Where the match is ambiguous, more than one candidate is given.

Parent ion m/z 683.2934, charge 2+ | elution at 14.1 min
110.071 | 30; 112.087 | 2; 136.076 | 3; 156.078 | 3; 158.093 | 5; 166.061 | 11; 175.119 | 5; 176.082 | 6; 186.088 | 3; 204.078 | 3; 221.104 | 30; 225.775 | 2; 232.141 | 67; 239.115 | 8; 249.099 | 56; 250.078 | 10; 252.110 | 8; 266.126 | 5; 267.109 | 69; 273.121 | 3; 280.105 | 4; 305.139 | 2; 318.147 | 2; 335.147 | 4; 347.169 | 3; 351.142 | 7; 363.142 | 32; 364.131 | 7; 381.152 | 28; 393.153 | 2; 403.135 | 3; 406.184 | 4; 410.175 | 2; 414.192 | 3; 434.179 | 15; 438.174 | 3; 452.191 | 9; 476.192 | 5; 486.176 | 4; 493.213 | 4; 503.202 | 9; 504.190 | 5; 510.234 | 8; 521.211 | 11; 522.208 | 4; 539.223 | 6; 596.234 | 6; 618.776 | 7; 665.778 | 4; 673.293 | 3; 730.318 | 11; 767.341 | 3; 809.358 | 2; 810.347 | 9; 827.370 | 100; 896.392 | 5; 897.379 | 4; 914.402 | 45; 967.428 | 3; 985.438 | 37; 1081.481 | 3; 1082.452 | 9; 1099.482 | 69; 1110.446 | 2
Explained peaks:
- imm. H, 110.071
- imm. R-NH3, 112.087
- imm. Y, 136.076
- y1-NH3+, 158.093
- y1+, 175.119
- int(NA), 186.088
- y2+, 232.141
- a2+, 239.115
- b2-H2O+, 249.099
- int(HN), 252.110
- b2+, 267.109
- int(NAS), 273.121
- int(PGY), 318.147
- y3+, 347.169
- b3-H2O+, 363.142
- b3-NH3+, 364.131
- b3+, 381.152
- y7++, 414.192
- b4-H2O+, 434.179
- b4+, 452.191
- y4+, 510.234
- b5-H2O+, 521.211
- b5+, 539.223
- b11++, 596.234
- y11++, 618.776
- y5+, 673.293
- y6+, 730.318
- y7-H2O+, 809.358
- y7-NH3+, 810.347
- y7+, 827.370
- y8-H2O+, 896.392
- y8-NH3+, 897.379
- y8+, 914.402
- y9-H2O+, 967.428
- y9+, 985.438
- y10-H2O+, 1081.481
- y10-NH3+, 1082.452
- y10+, 1099.482
First choice: EHNASPGYYDGR (prob. 99%)
Mods: none; Theoretical neutral mass: 1364.5745 Da; Bond coverage: 11 of 11; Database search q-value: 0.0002; Precursor neutral mass: 1364.572 Da; Order not shown by the fragments: none

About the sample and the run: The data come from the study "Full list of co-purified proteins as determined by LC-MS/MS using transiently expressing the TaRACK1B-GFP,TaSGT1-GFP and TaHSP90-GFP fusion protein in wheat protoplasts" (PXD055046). The sample originates from Triticum aestivum. Experimental condition: material: protoplasts; genotype: transient expression of TaSGT1-GFP; treatment: bait TaSGT1-GFP; time: 16 h after transfection; extract: immunoprecipitation eluate. The digest was prepared with trypsin. Ion dissociation was performed by HCD.